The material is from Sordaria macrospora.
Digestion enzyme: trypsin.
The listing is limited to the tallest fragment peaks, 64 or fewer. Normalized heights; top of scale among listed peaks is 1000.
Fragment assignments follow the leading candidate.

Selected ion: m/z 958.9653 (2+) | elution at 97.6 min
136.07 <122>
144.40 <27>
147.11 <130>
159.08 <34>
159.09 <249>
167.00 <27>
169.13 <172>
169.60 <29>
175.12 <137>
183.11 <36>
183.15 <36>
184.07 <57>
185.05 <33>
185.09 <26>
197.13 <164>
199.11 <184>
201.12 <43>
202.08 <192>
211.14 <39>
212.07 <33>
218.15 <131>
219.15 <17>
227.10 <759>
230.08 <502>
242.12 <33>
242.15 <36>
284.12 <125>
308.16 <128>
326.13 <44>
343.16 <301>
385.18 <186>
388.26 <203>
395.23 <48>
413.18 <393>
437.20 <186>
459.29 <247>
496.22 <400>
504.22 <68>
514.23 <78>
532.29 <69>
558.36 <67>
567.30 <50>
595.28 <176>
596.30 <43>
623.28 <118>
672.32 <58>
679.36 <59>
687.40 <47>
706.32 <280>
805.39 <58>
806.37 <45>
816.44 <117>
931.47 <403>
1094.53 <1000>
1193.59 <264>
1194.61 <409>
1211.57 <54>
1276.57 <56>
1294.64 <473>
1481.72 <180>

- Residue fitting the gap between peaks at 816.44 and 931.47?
  Difference 115.03, in line with aspartate (D) (residue mass 115.03).

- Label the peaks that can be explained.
  147.11 -> y1, 218.15 -> y2, 388.26 -> y4, 459.29 -> y5, 558.36 -> y6, 687.40 -> y7, 816.44 -> y8, 931.47 -> y9, 1094.53 -> y10, 1193.59 -> y11, 1294.64 -> y12, 805.39 -> y14++, 308.16 -> b3, 437.20 -> b4, 623.28 -> b5, 201.12 -> y2-NH3, 706.32 -> b6-H2O, 806.37 -> b7-NH3, 183.11 -> a2, 169.13 -> int(VP-CO), 197.13 -> int(VP), 199.11 -> int(PE-CO), 227.10 -> int(PE), 242.15 -> int(AGL), 413.18 -> int(PEW), 514.23 -> int(PEWT), 136.07 -> immonium Y, 159.09 -> immonium W

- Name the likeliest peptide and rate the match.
  (pyro)-QVPEWTVYDEEVAGLAK
Chance of being right: 0.99

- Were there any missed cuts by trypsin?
  No site was missed.

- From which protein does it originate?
  UDP-glucose:glycoprotein glucosyltransferase (SMACR_03536, A0A8S9A3Y6), residues 1449 to 1465.

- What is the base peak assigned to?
  m/z 1094.53 is identified as y10, representing the last 10 residues (YDEEVAGLAK), charge 1+.